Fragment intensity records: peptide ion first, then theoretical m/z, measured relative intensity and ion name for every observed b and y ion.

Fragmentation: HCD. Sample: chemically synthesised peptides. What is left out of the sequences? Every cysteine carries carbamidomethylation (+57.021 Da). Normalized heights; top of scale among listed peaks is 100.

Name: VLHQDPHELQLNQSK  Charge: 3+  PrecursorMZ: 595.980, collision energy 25
213.160 2 <b2>, 350.219 3 <b3>, 414.212 1 <b7²⁺>, 476.246 1 <y4>, 478.733 3 <b8²⁺>,
535.275 1 <b9²⁺>, 548.791 4 <y9²⁺>, 589.330 2 <y5>, 593.304 47 <b5>, 597.317 100 <y10²⁺>,
599.304 2 <b10²⁺>, 717.389 2 <y6>, 718.860 3 <y12²⁺>, 787.390 10 <y13²⁺>, 830.473 3 <y7>,
959.516 5 <y8>

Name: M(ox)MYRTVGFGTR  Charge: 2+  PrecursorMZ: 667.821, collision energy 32
175.119 100 <y1>, 276.167 10 <y2>, 279.083 25 <b2>, 333.188 18 <y3>, 442.146 5 <b3>,
447.251 9 <y8²⁺>, 480.257 13 <y4>, 528.783 56 <y9²⁺>, 537.278 56 <y5>, 598.248 6 <b4>,
737.394 89 <y7>, 798.364 7 <b6>, 855.385 12 <b7>, 1002.454 11 <b8>, 1059.475 16 <b9>,
1160.523 8 <b10>

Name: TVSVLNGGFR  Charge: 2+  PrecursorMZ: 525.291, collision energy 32
175.119 5 <y1>, 201.123 29 <b2>, 288.155 7 <b3>, 379.209 1 <y3>, 436.230 7 <y4>,
500.308 11 <b5>, 550.273 20 <y5>, 663.357 33 <y6>, 762.426 11 <y7>, 849.458 100 <y8>

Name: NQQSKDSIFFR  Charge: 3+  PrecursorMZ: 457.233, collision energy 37
175.119 34 <y1>, 235.132 4 <y3²⁺>, 243.109 8 <b2>, 322.187 32 <y2>, 371.167 2 <b3>,
456.751 3 <y7²⁺>, 469.256 100 <y3>, 500.267 2 <y8²⁺>, 582.340 14 <y4>, 669.372 32 <y5>,
784.399 31 <y6>, 788.353 1 <b7>, 912.494 5 <y7>, 999.526 5 <y8>

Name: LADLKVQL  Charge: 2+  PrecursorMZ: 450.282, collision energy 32
132.102 33 <y1>, 185.128 78 <b2>, 260.160 18 <y2>, 300.155 48 <b3>, 358.221 5 <y6²⁺>,
359.229 10 <y3>, 413.239 6 <b4>, 487.324 31 <y4>, 541.334 5 <b5>, 600.408 32 <y5>,
640.403 10 <b6>, 715.435 100 <y6>, 768.461 9 <b7>, 786.472 53 <y7>